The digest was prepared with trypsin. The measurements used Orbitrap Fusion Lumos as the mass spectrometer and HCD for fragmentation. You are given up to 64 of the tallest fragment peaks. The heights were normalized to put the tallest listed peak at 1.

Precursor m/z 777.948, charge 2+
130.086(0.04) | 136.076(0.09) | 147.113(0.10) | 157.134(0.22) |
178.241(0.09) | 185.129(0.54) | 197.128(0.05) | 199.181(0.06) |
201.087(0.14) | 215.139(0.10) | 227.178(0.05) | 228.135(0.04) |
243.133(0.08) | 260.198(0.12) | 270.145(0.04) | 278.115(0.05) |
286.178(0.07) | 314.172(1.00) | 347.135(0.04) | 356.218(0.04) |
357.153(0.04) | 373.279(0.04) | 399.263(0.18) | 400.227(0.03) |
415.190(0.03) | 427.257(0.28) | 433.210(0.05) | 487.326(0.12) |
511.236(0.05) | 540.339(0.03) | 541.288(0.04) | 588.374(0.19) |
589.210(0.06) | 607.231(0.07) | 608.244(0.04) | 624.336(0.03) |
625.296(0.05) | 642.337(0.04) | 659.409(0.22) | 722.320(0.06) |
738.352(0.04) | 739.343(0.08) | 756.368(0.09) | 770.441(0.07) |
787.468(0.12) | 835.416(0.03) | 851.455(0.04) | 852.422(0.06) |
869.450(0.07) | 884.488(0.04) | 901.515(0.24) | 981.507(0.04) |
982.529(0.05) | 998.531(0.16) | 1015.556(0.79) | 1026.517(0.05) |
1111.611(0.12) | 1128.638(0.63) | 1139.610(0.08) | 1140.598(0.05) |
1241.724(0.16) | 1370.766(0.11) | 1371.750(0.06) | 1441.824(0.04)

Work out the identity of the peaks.
y(1) (147.11) | y(2) (260.20) | y(3) (373.28) | y(4) (487.33) | y(5) (588.37) | y(6) (659.41) | y(7) (787.47) | y(8) (901.52) | y(9) (1015.56) | y(10) (1128.64) | y(11) (1241.72) | y(12) (1370.77) | b(2) (185.13) | b(3) (314.17) | b(4) (427.26) | b(5) (540.34) | y(1)-NH3 (130.09) | y(7)-NH3 (770.44) | y(8)-NH3 (884.49) | y(9)-NH3 (998.53) | y(10)-NH3 (1111.61) | a(2) (157.13) | a(3) (286.18) | a(4) (399.26) | internal II-CO (199.18) | internal AE (201.09) | internal EI-CO (215.14) | internal II (227.18) | internal IN (228.14) | internal EI (243.13) | internal EII (356.22) | internal NNQ (357.15)

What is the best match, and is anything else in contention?
  IAEIINNQATNILK (0.99)